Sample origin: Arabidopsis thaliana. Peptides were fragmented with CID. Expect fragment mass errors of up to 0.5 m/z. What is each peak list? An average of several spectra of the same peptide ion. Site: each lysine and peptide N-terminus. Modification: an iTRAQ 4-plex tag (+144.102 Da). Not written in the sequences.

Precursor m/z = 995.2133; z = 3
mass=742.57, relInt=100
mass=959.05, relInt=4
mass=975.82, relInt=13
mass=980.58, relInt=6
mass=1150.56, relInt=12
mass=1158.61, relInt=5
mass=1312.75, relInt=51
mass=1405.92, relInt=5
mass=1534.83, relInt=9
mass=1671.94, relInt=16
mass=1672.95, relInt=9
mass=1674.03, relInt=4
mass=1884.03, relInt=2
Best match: ITNGLDFEDKLHPGGPFDPLGLAK 0.60
Peak identities:
742.57 y6
975.82 y16++
1158.61 y10
1312.75 y12
1534.83 b11
1671.94 b12
1672.95 b12 iso1